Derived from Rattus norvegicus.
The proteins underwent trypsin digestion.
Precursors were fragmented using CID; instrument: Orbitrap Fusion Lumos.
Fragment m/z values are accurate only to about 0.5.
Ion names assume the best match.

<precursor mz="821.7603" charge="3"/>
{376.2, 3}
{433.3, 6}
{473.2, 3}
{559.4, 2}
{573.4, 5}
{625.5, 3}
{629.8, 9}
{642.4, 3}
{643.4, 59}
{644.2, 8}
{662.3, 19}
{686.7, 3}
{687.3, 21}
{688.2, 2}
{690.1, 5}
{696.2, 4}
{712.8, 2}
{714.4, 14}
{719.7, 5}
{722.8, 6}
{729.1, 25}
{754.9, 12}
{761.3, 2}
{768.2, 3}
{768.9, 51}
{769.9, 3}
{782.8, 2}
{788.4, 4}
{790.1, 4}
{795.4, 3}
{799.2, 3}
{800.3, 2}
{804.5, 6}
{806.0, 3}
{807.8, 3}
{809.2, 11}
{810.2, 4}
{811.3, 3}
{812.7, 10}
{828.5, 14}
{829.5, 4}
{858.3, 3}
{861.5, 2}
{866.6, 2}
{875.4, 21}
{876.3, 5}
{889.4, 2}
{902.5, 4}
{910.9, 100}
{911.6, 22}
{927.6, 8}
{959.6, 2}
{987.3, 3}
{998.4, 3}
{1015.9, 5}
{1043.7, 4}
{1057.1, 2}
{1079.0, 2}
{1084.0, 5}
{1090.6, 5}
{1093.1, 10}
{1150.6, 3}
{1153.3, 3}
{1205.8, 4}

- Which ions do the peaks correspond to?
  376.2: y_1+
629.8: b_9++
643.4: y_4+
644.2: y_4+ 13C
687.3: b_10++
714.4: y_5+
768.9: b_11++
828.5: y_6+
829.5: y_6+ 13C
875.4: b_13++
910.9: b_14++
927.6: y_7+
959.6: b_15++
998.4: b_7+
1090.6: y_8+
1205.8: y_9+

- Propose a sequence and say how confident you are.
  1. [TMT6plex]-AC[Carbamidomethyl]SPHSEFLDYVNAPIGK[TMT6plex] (prob. 0.99)

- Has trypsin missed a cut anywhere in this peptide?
  None present.